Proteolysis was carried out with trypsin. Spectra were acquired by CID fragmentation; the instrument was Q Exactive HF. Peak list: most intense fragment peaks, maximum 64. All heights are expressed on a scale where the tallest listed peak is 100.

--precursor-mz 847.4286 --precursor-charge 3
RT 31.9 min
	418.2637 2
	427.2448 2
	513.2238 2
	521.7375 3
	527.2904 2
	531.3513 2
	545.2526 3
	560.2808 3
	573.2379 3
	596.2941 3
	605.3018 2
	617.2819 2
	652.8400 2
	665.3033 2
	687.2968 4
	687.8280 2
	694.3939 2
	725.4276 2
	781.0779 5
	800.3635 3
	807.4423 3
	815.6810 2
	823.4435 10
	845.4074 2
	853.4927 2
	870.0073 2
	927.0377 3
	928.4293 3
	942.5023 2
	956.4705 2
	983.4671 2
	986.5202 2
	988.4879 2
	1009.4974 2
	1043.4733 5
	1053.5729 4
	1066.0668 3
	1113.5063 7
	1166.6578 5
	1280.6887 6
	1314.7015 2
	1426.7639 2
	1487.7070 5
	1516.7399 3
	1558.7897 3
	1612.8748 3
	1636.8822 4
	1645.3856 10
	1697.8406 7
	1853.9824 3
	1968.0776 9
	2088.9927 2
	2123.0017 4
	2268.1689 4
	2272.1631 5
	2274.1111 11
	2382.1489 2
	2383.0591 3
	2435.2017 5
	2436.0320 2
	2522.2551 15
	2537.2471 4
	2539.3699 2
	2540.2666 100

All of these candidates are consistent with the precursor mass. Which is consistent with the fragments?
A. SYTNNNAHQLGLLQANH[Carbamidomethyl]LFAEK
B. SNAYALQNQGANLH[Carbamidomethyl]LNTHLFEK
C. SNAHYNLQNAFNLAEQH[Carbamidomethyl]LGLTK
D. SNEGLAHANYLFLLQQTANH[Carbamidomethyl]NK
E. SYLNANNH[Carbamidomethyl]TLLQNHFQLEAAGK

The answer is C. b and y ions matched to peaks: 1 for A, 1 for B, 21 for C, 0 for D and 0 for E.

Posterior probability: 0.90
Ions assigned: 418.2637 -> y4; 531.3513 -> y5; 725.4276 -> y6; 853.4927 -> y7; 427.2448 -> y7++; 1053.5729 -> y9; 527.2904 -> y9++; 1166.6578 -> y10; 1280.6887 -> y11; 1612.8748 -> y14; 1853.9824 -> y16; 1066.0668 -> y18++; 2268.1689 -> y19; 573.2379 -> b5; 687.2968 -> b6; 800.3635 -> b7; 928.4293 -> b8; 521.7375 -> b9++; 1113.5063 -> b10; 1487.7070 -> b13; 2123.0017 -> b18; 2435.2017 -> y21-H2O; 513.2238 -> b9-NH3++; 2540.2666 -> prec